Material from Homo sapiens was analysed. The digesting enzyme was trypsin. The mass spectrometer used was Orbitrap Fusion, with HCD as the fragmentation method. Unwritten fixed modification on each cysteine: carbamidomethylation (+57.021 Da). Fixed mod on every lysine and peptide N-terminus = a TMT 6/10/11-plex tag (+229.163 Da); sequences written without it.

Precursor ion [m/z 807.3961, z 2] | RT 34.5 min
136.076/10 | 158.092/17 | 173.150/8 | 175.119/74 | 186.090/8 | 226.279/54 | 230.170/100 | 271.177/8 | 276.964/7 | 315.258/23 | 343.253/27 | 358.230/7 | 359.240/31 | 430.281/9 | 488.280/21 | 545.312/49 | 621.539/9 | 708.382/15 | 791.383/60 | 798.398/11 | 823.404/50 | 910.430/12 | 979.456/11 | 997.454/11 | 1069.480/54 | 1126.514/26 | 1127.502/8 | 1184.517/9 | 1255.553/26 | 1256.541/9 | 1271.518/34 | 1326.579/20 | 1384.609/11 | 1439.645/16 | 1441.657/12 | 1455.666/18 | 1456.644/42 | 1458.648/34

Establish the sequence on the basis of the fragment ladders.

The uncharged mass of the precursor at m/z 807.3961 (2+) is 1612.778 Da.

Stepping through the y ions from the C-terminus, beginning from water plus a proton (19.018):
y1 175.119: +156.101 = R
y3 359.240: +184.121 = a gap consistent with A + L/I
y4 488.280: +129.040 = E
y(n) 791.383: +303.103 = an open gap
y(n) 1069.480: +278.097 = a gap consistent with D + Y, or F + M
y(n) 1184.517: +115.037 = D
Delta mass, final y ion to intact peptide (MH+): 429.27 = a gap consistent with L/I + S, or T + V, after taking off the terminal +229.16

b ladder, starting at 1.007 for a proton, read from the N-terminus:
b1 343.253: +342.246 = L/I with the terminal +229.16
b2 430.281: +87.028 = S
b3 545.312: +115.031 = D
b4 708.382: +163.070 = Y
b5 823.404: +115.022 = D
b6 910.430: +87.026 = S
b7 997.454: +87.024 = S
b8 1126.514: +129.060 = E
b9 1255.553: +129.039 = E
b10 1326.579: +71.026 = A
Difference between MH+ less water and the last b ion: 269.20 = a gap consistent with L/I + R

Given the precursor mass, the b ion at 1326.579 and the y ion at 175.119 break bonds that are 113.09 apart: L/I

Spectrum assigned to LSDYDSSEEAIR (calc. 1612.778 Da). Caveat: nothing in these steps tells L from I.

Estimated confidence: high, 99%
Explained peaks: 230.170 is cleaved tag, 175.119 is y1, 791.383 is y7, 1069.480 is y9, 823.404 is b5, 545.312 is b3, 1271.518 is y11, 359.240 is y3, 343.253 is b1, 1255.553 is b9, 1126.514 is b8, 315.258 is a1, 488.280 is y4, 1326.579 is b10, 158.092 is y1-NH3, 708.382 is b4, 910.430 is b6, 979.456 is b7-H2O, 798.398 is precursor-H2O^2, 997.454 is b7, 136.076 is immonium Y, 430.281 is b2, 1184.517 is y10, 271.177 is y2-NH3